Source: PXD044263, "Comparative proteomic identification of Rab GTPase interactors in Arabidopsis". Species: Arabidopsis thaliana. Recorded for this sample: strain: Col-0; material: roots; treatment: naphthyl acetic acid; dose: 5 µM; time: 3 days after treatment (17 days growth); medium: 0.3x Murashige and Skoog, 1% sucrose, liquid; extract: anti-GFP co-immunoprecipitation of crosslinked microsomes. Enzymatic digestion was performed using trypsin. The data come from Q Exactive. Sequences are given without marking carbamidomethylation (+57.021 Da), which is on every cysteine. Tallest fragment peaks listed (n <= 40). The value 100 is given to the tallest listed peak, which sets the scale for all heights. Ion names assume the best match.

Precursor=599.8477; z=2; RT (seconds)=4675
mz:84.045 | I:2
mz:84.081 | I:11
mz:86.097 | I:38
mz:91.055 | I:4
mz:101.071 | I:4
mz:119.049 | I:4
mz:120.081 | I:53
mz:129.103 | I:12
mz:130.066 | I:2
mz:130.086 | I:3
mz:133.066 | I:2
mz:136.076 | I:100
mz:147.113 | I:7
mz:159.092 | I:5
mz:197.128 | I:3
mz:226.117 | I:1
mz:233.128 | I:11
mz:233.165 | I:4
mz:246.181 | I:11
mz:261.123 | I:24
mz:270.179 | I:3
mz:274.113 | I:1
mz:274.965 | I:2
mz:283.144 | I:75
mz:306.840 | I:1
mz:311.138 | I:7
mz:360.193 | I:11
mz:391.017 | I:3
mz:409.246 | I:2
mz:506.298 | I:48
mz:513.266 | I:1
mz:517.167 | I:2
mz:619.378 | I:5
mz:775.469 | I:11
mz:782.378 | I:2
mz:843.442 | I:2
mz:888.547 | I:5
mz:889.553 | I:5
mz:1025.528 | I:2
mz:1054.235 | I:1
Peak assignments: 84.081 = imm. K-NH3, 86.097 = imm. L/I, 120.081 = imm. F, 129.103 = y1-H2O, 130.086 = y1-NH3, 136.076 = imm. Y, 147.113 = y1, 233.128 = PY-CO internal, 246.181 = y2, 261.123 = PY internal, 270.179 = LGV internal, 283.144 = a2, 311.138 = b2, 360.193 = PYV internal, 409.246 = y3, 506.298 = y4, 619.378 = y5, 775.469 = y7, 888.547 = y8, 889.553 = y8 13C
Interpretation: YFLGVLPYVK [99%]
Molecular formula: C62H91N11O13 | Precursor mass error: +0.9 ppm | Bond coverage: 7 of 9 | From protein: Alkaline ceramidase (ACER, Q94IB9) | Residues: 239-248 | Organism: Arabidopsis thaliana